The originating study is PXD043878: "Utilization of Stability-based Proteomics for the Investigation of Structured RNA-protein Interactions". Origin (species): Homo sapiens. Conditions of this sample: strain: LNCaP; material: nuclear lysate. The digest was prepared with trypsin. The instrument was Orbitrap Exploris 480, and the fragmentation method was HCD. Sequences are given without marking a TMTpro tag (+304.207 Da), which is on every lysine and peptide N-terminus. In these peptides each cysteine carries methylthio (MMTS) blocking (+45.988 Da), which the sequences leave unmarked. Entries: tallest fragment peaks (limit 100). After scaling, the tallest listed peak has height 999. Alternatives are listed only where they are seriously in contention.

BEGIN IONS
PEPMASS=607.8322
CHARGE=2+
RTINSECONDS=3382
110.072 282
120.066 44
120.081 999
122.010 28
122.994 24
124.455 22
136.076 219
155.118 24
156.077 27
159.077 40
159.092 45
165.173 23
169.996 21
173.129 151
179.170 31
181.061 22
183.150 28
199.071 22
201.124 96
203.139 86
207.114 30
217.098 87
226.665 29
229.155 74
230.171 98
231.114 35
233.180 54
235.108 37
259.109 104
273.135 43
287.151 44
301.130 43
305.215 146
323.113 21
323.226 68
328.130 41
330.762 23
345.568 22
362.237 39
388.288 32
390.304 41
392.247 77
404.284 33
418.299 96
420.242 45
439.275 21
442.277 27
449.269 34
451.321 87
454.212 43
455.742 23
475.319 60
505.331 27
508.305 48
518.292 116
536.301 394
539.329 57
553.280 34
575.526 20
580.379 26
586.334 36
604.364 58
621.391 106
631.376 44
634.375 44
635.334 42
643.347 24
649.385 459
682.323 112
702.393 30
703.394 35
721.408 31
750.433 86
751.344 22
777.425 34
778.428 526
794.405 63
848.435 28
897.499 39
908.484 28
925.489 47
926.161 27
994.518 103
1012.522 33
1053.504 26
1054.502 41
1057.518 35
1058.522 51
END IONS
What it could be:
  SGSLEFSIA (confidence 0.99)
Modified residues: only the fixed ones; Calculated monoisotopic mass: 1213.6515 Da; Error: -1.4 ppm; Cleavages seen: 7 of 8; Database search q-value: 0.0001; Protein: Coatomer subunit delta (ARCN1, P48444); Taxon: Homo sapiens; Precursor neutral mass: 1213.650 Da; Cleavage: one end was not made by the enzyme
Ion assignments: y2 203.139, b1 392.247, b2 449.269, b3 536.301, b4 649.385, b5 778.428, b6 925.489, b7 1012.522, b3-18 518.292, b4-18 631.376, b7-18 994.518, a3 508.305, a4 621.391, a5 750.433, a6 897.499, int. SL-28 173.129, int. SL 201.124, int. FS-28 207.114, int. FS-18 217.098, int. FS 235.108, imm(F) 120.081, intact tag 305.215